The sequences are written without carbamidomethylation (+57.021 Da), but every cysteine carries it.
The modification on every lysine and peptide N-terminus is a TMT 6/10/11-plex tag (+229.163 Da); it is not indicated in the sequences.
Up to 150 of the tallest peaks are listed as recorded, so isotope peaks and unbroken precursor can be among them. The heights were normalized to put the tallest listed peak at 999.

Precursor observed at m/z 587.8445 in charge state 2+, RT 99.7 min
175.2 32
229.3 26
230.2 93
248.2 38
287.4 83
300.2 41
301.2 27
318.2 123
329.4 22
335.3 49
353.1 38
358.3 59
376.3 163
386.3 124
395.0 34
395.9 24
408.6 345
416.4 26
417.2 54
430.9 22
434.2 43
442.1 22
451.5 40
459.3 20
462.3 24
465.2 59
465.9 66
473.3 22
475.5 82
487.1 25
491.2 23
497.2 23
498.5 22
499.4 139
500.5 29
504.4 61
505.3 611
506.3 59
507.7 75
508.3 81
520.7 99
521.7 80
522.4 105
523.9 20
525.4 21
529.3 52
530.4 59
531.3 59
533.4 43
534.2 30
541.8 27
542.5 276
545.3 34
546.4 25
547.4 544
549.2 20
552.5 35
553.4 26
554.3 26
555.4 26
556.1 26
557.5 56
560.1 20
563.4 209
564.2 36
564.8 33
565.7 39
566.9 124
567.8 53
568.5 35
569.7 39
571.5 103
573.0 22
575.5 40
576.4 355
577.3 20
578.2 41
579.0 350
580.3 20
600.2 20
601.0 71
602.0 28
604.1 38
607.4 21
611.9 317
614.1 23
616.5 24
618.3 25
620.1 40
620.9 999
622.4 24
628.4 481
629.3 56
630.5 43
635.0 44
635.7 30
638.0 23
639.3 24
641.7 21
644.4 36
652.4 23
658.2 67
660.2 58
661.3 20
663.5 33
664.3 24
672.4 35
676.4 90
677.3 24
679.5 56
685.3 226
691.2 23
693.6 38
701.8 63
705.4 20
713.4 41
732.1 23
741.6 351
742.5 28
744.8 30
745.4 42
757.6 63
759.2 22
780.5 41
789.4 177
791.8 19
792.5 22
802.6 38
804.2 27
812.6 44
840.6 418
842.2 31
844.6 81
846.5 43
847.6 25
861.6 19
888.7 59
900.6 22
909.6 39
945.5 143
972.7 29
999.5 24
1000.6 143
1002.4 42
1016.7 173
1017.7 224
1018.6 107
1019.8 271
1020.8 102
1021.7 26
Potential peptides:
* GVLELVCR (prob. 99%)
PTMs: only the fixed ones; Precursor error: +0.2 ppm; Cleavages seen: 6 of 7; From protein: Bardet-Biedl syndrome 2 protein (PAPYR_3227, A0ABQ8UN31); Residues: 450-457; Protein's organism: Paratrimastix pyriformis
Matched peaks: y1 175.2; y2-NH3 318.2; a2 358.3; b2 386.3; y3-NH3 417.2; y3 434.2; b3 499.4; b3 13C 500.5; y4 547.4; precursor-H2O^2+ 579.0; b4 628.4; b4 13C 629.3; y5 676.4; y5 13C 677.3; b5 741.6; b5 13C 742.5; y6 789.4; b6 840.6; b7 1000.6

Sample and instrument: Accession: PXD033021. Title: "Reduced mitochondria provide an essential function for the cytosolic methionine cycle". Organism of origin: Paratrimastix pyriformis. Sample conditions: material: cells; tmt channels: differential centrifugation subcellular fractions (LOPIT). Protease used: trypsin. Acquisition: CID on Orbitrap Fusion. Fragments were measured at unit resolution, so match them within 0.5 m/z.